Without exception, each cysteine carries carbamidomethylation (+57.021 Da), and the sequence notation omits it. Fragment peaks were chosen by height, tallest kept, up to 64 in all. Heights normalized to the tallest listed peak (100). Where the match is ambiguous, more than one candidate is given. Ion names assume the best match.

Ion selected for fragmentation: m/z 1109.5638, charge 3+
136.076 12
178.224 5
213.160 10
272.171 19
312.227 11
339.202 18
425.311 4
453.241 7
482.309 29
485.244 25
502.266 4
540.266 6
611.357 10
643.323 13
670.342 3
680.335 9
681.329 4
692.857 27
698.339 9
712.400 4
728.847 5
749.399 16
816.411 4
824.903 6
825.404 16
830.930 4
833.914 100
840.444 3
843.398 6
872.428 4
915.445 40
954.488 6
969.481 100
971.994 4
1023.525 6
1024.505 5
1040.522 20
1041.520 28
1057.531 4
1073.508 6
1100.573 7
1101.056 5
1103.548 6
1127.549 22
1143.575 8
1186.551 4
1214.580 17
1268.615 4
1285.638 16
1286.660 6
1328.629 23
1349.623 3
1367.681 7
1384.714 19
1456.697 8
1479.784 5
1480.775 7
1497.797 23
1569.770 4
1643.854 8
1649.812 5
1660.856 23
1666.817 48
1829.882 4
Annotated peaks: y2 at 272.171, y4 at 482.309, y6 at 712.400, y7 at 872.428, y8 at 969.481, y8²⁺ at 485.244, y9 at 1040.522, y10 at 1127.549, y11 at 1214.580, y12 at 1328.629, y13 at 1456.697, y13²⁺ at 728.847, y14 at 1569.770, y15 at 1666.817, y15²⁺ at 833.914, y16 at 1829.882, y16²⁺ at 915.445, y17²⁺ at 971.994, y20²⁺ at 1143.575, b2 at 213.160, b3 at 312.227, b4 at 425.311, b8 at 840.444, b9 at 954.488, b10 at 1041.520, b12 at 1285.638, b13 at 1384.714, b14 at 1497.797, b15 at 1660.856, y15-H2O²⁺ at 824.903, y15-NH3²⁺ at 825.404, b10-NH3 at 1024.505, b12-NH3 at 1268.615, b13-NH3 at 1367.681, b14-H2O at 1479.784, b14-NH3 at 1480.775, precursor-H2O³⁺ at 1103.548, internal PLQ at 339.202, internal PLQN at 453.241, internal YPLQ at 502.266, imm. Y at 136.076, b12 isotope at 1286.660
Sequence: VLVLDANDNSPFVLYPLQNSSAPCTEPLPR [almost certain]
Mods: only the fixed ones
Chemical formula: C148H232N38O47S
Precursor error: +1.3 ppm
Share of listed intensity explained: 82%
Backbone bonds with an ion: 21 of 29

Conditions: Sample conditions: run type: standard; material: synthetic tryptic peptide pool. The measurements used Orbitrap Fusion ETD as the mass spectrometer and HCD for fragmentation. The peptides are synthetic standards.